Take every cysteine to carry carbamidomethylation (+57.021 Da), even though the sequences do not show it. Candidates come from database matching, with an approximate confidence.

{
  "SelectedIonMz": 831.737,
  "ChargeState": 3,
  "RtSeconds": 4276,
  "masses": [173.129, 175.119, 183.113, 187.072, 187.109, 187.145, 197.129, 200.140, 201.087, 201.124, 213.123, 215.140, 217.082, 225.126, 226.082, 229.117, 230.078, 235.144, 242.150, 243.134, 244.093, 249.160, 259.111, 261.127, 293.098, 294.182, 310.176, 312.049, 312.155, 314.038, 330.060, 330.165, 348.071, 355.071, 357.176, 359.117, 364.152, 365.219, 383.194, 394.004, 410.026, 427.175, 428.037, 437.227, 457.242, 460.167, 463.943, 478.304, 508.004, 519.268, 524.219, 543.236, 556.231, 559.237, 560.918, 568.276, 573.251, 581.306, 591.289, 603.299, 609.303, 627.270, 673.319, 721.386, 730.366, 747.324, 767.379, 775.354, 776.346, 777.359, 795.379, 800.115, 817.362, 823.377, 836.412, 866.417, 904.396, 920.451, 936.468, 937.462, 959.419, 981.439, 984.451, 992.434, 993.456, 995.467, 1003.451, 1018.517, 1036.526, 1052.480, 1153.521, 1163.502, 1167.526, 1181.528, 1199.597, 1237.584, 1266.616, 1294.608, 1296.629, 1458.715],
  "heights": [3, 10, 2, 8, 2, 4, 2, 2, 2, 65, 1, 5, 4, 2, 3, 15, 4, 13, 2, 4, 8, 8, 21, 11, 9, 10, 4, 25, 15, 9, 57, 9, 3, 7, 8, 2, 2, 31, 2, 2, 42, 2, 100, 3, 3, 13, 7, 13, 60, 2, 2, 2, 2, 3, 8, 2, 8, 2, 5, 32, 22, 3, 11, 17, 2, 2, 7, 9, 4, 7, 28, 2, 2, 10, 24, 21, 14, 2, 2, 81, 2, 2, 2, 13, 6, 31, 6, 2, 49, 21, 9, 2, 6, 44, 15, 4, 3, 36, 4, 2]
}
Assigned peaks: 294.182 y2 +FK; 365.219 y3 +A; 183.113 y3^2; 478.304 y4 +I; 721.386 y6 +NE; 836.412 y7 +D; 937.462 y8 +T; 1036.526 y9 +V; 1199.597 y10 +Y; 609.303 b6; 795.379 b7 +W; 866.417 b8 +A; 995.467 b9 +E; 1052.480 b10 +G; 1181.528 b11 +E; 1294.608 b12 +L; 1018.517 y9-H2O; 591.289 b6-H2O; 1163.502 b11-H2O; 581.306 a6; 767.379 a7; 1266.616 a12; 357.176 internal NEI; 437.227 internal LHW; 460.167 internal TDNE
Likeliest peptide: GSDVLHWAEGELYVTDNEIAFK - very strong
Calculated monoisotopic mass: 2492.1860 Da
Backbone bonds with an ion: 14 of 21
Precursor neutral mass: 2492.189 Da

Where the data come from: Protein cleavage by trypsin.